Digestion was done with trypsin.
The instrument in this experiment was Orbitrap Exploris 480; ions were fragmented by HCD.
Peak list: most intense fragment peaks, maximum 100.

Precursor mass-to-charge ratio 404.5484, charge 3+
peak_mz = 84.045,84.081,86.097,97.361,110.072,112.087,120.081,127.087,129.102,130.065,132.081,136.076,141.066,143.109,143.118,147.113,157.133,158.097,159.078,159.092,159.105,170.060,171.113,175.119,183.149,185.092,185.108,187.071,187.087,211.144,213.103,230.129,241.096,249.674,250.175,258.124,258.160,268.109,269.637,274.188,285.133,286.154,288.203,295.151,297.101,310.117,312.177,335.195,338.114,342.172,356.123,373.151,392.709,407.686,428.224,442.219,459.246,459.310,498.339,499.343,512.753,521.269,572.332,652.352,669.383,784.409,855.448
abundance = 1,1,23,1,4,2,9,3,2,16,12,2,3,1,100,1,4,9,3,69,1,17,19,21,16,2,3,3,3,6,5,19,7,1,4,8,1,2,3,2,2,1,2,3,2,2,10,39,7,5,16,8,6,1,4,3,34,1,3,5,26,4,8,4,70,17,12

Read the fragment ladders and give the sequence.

At charge 3+, a precursor m/z of 404.5484 gives a neutral mass of 1210.623 Da.

Here is the y series, read from the C-terminus and starting from water plus a proton (19.018):
y1 175.119: +156.101 = R
y2 312.177: +137.058 = H
y3 459.246: +147.069 = F
y4 572.332: +113.086 = L/I
y5 669.383: +97.051 = P
y6 784.409: +115.026 = D
y7 855.448: +71.039 = A
From the end of the y ladder to the whole peptide (MH+): 356.18 = a stretch of undetermined residues

b series, N-terminal residue first, counted from a proton (1.007):
b2 171.113: +170.106 = a gap that could be A + V, or G + L/I
b4 428.224: +257.111 = a gap that could be A + W, or E + Q

b 171.113 plus y 855.448 differs from the neutral mass plus two protons by 186.08 = W

These singly charged ions give only part of the sequence: (170.106 Da)WADPLFHR. Mass does not tell L from I, so L stands for either.

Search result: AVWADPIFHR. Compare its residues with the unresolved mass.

170.106 = AV (calculated 170.106)
The peptide's calculated mass is 1210.625 Da.

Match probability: 0.99
Fragment assignments: immonium L/I (86.097), immonium H (110.072), immonium R-NH3 (112.087), immonium F (120.081), a2 (143.118), AD-CO internal (159.078), immonium W (159.092), b2 (171.113), y1 (175.119), PI-CO internal (183.149), AD internal (187.071), PI internal (211.144), y3++ (230.129), WA internal (258.124), VW-CO internal (258.160), FH internal (285.133), VW internal (286.154), y2-NH3 (295.151), y2 (312.177), y5++ (335.195), WAD internal (373.151), y6++ (392.709), b4 (428.224), y3-NH3 (442.219), y3 (459.246), y8-NH3++ (512.753), y8++ (521.269), y4 (572.332), y5-NH3 (652.352), y5 (669.383), y6 (784.409), y7 (855.448)